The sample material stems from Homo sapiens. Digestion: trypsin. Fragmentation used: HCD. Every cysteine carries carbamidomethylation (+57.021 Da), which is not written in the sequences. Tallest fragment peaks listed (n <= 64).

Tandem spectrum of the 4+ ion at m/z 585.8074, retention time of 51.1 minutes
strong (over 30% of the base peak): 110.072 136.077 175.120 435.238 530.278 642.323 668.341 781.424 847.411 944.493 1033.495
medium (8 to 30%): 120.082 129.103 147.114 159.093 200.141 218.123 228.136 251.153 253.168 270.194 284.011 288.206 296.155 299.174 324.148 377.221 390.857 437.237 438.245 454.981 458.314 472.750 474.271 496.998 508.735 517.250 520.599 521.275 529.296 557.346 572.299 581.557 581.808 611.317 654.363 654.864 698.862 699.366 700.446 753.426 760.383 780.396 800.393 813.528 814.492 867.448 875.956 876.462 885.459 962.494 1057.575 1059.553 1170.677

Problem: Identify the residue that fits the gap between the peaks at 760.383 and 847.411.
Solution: The residue matching the gap of 87.028 is serine (S), residue mass 87.032.

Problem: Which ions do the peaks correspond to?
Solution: y1 +R at 175.120; y3 +PY at 435.238; y3++ at 218.123; y4 +H at 572.299; y6 +TS at 760.383; y7 +S at 847.411; y8 +W at 1033.495; y8++ at 517.250; y9+++ +H at 390.857; y10++ +I at 642.323; y11++ +L at 698.862; y12++ +Y at 780.396; y12+++ at 520.599; b2 +LR at 270.194; b5 +PED at 611.317; b6 +G at 668.341; b7 +L at 781.424; b8 +Y at 944.493; b8++ at 472.750; b9 +L at 1057.575; b9++ at 529.296; b11++ +IH at 654.363; y8-NH3++ at 508.735; b2-NH3 at 253.168; b15-H2O++ at 875.956; a7 at 753.426; precursor-NH3++++ at 581.557; internal IH at 251.153; internal HW-CO at 296.155; internal HW at 324.148; H immonium at 110.072; Y immonium at 136.077; W immonium at 159.093; precursor-NH3++++ M+1 at 581.808; b11++ M+1 at 654.864; y11++ M+1 at 699.366; b15-H2O++ M+1 at 876.462

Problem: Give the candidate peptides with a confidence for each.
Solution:
#1 LRPEDGLYLIHWSTSHPYR (confidence 99%)

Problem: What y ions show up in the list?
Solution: y1, y3, y4, y6, y7, y8, y9, y10, y11 and y12.

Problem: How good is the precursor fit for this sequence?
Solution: A theoretical m/z of 585.8026 puts the error at +8.3 ppm.

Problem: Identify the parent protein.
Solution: Non-receptor tyrosine-protein kinase TYK2 (TYK2, P29597), residues 464 to 482.

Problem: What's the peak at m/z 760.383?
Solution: m/z 760.383: y6, the last 6 residues (TSHPYR), charge 1+.